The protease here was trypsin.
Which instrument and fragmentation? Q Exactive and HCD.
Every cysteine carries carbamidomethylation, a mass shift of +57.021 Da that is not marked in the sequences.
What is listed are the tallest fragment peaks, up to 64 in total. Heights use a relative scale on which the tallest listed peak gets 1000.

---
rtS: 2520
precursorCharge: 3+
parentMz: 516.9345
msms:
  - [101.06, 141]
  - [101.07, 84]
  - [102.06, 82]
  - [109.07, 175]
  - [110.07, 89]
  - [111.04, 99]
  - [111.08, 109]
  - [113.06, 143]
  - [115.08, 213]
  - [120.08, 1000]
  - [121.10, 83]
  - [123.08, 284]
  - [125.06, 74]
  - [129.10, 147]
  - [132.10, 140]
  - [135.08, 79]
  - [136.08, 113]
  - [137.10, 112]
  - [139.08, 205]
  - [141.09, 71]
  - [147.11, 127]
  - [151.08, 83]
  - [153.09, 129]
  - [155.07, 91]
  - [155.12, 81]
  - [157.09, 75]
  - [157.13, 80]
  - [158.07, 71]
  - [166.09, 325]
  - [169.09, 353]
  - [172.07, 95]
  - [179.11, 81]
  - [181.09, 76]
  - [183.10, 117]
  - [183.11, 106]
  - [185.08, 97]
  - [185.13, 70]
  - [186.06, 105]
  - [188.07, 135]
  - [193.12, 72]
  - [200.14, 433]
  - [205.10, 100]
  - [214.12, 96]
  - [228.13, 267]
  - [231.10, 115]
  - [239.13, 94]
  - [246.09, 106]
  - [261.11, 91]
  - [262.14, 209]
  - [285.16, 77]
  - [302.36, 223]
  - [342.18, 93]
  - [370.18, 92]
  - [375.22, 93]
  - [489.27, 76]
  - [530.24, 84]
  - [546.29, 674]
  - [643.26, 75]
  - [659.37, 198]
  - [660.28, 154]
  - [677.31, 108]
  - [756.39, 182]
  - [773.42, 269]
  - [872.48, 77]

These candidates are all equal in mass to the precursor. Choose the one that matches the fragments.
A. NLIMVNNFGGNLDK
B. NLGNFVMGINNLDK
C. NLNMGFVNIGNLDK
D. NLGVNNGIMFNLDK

Answer: C, NLNMGFVNIGNLDK. Matching b and y ions: 6 for A, 7 for B, 12 for C and 6 for D.

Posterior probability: 99%
Fragment ions: y1 147.11, y2 262.14, y3 375.22, y4 489.27, y5 546.29, y6 659.37, y7 773.42, y8 872.48, b2 228.13, b3 342.18, b5 530.24, b6 677.31, y1-H2O 129.10, y7-NH3 756.39, b6-NH3 660.28, a2 200.14, internal-GN 172.07, internal-GF 205.10, internal-VN 214.12, internal-NM 246.09, internal-NIG 285.16, imm F 120.08